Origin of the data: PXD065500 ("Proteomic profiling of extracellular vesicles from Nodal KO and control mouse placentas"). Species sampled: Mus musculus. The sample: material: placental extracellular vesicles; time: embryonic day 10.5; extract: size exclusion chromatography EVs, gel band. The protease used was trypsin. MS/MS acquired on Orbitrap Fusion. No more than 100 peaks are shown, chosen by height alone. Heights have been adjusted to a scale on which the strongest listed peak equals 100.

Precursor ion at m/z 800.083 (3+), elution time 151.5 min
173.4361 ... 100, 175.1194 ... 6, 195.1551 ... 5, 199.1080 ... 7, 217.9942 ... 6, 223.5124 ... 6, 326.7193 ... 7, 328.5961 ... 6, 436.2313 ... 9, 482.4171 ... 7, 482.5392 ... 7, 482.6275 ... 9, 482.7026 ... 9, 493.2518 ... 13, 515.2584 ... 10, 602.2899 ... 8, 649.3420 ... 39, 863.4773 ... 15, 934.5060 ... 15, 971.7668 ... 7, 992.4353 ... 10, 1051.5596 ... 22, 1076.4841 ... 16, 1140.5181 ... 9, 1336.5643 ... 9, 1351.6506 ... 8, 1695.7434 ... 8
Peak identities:
175.1194,y(1) +R
436.2313,y(4) +GFG
493.2518,y(5) +G
649.3420,y(7) +GV
863.4773,y(9) +TL
934.5060,y(10) +A
1351.6506,b(12)
Peptide candidates:
  FSSTSPFQNLEIIATLGVGGFGR (90%)
Modified residues: none; Molecular formula: C109H168N28O33; Calculated mass: 2397.2329 Da; Matched intensity: 28%; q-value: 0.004; From protein: cGMP-dependent protein kinase 2 (Prkg2, Q61410); Species: Mus musculus; Measured neutral mass: 2397.227 Da